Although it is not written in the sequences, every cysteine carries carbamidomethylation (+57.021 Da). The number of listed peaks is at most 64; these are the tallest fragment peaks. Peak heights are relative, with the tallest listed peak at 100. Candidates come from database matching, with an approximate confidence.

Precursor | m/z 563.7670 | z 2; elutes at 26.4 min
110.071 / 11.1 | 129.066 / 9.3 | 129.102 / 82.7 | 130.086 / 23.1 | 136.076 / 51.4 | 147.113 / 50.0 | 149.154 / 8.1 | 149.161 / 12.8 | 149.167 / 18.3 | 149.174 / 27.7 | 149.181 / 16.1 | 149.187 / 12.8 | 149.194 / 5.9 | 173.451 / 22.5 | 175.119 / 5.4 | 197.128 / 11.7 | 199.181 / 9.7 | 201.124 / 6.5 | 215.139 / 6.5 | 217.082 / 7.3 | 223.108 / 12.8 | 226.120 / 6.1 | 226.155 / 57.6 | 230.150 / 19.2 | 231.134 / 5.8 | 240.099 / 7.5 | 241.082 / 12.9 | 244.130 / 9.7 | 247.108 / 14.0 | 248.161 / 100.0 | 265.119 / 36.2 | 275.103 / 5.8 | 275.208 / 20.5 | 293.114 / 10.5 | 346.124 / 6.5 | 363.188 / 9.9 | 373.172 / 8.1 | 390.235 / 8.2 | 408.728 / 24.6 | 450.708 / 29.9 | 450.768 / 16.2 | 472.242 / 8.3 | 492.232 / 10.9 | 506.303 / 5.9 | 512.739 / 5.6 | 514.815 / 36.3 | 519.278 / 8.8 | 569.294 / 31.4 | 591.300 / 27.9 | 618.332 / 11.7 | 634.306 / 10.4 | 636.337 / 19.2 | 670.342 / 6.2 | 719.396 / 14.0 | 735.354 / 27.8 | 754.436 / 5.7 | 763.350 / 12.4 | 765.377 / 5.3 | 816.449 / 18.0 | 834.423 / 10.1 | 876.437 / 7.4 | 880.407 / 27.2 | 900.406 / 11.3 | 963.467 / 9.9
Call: EYVTDEDKK (99%)
Monoisotopic mass: 1125.5190 Da
Error: +0.4 ppm
Explained intensity: 31%
Bonds covered: 7 of 8
Protein: Putative cob(I)yrinic acid a,c-diamide adenosyltransferase (cobO, D5RFR4)
Location: 72-80
Taxon: Fusobacterium nucleatum
Precursor neutral mass: 1125.519 Da
Ion assignments:
- y1, 147.113
- y2, 275.208
- y3, 390.235
- y4, 519.278
- y5, 634.306
- y6, 735.354
- y7, 834.423
- b2, 293.114
- y1-H2O, 129.102
- y1-NH3, 130.086
- b2-H2O, 275.103
- a2, 265.119
- internal TDE, 346.124
- internal EDK, 373.172
- immonium Y, 136.076

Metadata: Derived from Fusobacterium nucleatum subsp. nucleatum ATCC 23726. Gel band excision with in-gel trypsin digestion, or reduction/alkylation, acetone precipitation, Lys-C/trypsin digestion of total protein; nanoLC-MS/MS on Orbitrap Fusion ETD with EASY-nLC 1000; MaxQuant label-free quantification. Protease for the digest: trypsin. Instrument = Orbitrap Fusion; fragmentation = HCD.